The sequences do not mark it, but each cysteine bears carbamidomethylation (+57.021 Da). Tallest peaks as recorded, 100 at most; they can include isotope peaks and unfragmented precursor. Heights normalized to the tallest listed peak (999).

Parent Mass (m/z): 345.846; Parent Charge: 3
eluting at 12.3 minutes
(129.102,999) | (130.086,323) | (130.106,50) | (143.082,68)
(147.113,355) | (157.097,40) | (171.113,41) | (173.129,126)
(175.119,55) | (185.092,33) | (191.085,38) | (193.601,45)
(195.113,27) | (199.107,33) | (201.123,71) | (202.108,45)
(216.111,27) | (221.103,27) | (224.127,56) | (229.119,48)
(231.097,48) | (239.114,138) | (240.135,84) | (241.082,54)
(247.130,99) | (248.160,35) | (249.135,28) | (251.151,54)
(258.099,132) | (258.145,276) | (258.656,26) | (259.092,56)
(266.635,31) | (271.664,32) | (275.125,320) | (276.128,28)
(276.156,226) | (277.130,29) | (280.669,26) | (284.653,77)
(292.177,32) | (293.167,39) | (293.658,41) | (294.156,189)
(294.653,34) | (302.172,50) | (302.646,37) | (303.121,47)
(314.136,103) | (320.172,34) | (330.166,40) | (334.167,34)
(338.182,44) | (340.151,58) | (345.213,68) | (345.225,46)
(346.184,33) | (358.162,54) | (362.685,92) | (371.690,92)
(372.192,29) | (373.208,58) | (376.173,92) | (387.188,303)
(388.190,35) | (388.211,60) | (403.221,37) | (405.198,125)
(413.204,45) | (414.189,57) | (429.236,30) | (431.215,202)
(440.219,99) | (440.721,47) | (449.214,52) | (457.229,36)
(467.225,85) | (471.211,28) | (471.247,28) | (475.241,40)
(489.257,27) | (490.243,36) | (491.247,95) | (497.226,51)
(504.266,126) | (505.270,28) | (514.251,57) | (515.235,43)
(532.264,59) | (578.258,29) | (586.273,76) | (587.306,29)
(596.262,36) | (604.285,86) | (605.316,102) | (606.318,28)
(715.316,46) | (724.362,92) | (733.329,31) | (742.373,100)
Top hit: [Carbamyl]-IHHTVEEK
Est. probability: 99%
Modifications: carbamylation on the N-terminus
Molecular formula: C44H70N14O15
Theoretical neutral mass: 1034.5145 Da
Protein match: Apoptotic chromatin condensation inducer in the nucleus (ACIN1, Q9UKV3)
Residues: 762-769
Observed mass: 1034.516 Da
Order not fixed by the main ion series: none
Ion assignments: a1 (129.102) | y1 (147.113) | y1-NH3 (130.086) | internal HH (275.125) | y3-H2O (387.188) | y2-H2O (258.145) | y2 (276.156) | b3 (431.215) | b2 (294.156) | internal HT (239.114) | y4 (504.266) | internal TV-CO (173.129) | y3 (405.198) | y5 (605.316) | y6 (742.373) | y7++ (440.219) | internal HH-CO (247.130) | y6++ (371.690) | internal HHT (376.173) | y6-H2O (724.362) | y6-H2O++ (362.685) | internal HTVE (467.225) | internal TV (201.123) | b4 (532.264) | internal VEE-H2O (340.151) | b4-H2O (514.251) | internal EE (259.092) | internal VEE (358.162) | internal EE-H2O (241.082) | a1 isotope (130.106) | internal VE (229.119) | internal EE-CO (231.097) | y7++ isotope (440.721) | b3-H2O (413.204) | internal HTV (338.182) | internal HHTV (475.241) | internal TVE (330.166) | b1 (157.097) | a3 (403.221) | y3-H2O isotope (388.190) | internal HTV-H2O (320.172) | b4++ (266.635) | y5-H2O (587.306) | y6++ isotope (372.192) | y5 isotope (606.318) | y4 isotope (505.270) | internal HH isotope (276.128) | internal HT-H2O (221.103) | b3++ (216.111)

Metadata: Organism of origin: Homo sapiens. Experimental condition: clinical group: histologically normal; time: adult; material: CD4+ T cells; extract: basic reversed-phase peptide fractionation; method: basic reversed-phase fractionation, LTQ Orbitrap Elite; fraction: 08. Proteolysis was carried out with trypsin. Fragmentation type: HCD.